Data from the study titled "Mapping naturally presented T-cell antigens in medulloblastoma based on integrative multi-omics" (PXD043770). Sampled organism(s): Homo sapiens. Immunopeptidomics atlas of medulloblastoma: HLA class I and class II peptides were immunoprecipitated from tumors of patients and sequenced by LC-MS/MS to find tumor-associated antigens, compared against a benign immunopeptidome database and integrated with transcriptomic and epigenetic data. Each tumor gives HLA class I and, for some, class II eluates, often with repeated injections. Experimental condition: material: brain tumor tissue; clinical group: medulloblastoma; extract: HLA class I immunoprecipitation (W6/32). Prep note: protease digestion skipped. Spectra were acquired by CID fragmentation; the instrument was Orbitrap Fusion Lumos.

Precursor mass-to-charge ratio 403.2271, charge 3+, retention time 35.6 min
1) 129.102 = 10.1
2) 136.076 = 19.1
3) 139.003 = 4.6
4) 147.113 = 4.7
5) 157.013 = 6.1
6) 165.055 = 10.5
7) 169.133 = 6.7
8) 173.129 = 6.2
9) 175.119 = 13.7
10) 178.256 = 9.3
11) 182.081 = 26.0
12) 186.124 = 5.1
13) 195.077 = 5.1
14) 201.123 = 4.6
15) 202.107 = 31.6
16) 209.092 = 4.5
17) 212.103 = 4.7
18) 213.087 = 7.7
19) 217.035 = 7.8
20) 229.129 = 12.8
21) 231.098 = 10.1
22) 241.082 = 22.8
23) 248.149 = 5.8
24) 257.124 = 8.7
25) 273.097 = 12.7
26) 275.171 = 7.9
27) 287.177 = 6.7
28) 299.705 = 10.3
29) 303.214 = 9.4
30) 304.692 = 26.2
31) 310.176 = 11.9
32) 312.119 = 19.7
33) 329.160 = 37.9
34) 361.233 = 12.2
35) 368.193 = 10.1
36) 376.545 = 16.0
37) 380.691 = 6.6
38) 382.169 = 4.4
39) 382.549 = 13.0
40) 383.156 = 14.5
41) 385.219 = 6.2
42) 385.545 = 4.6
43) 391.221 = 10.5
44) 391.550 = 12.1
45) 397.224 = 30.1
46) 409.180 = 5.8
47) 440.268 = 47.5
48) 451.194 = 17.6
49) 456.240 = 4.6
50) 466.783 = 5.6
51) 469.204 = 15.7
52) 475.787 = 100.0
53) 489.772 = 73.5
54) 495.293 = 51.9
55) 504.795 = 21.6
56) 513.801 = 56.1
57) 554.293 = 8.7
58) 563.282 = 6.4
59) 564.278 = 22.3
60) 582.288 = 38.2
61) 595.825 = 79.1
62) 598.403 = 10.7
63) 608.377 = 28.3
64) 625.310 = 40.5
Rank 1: QEAASLLGKKY
Certainty: very high, 99%
Alternatives: nothing close
PTMs: none
Molecular formula: C54H90N14O17
Monoisotopic mass: 1206.6608 Da
Precursor mass error: -1.1 ppm
Bond coverage: 7 of 10
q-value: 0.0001
Species: Homo sapiens
Neutral mass: 1206.659 Da
Fragment assignments: [(136.076, "Y immonium"), (173.129, "internal SL-CO"), (182.081, "y1"), (186.124, "internal GK"), (201.123, "internal SL"), (241.082, "b2-NH3"), (248.149, "y4++"), (304.692, "y5++"), (310.176, "y2"), (312.119, "b3-NH3"), (361.233, "y6++"), (382.169, "b4-H2O"), (383.156, "b4-NH3"), (397.224, "parent-H2O+++"), (440.268, "y8++"), (466.783, "y9-H2O++"), (469.204, "b5-H2O"), (475.787, "y9++"), (495.293, "y4"), (504.795, "b10-H2O++"), (513.801, "b10++"), (582.288, "b6-H2O"), (608.377, "y5")]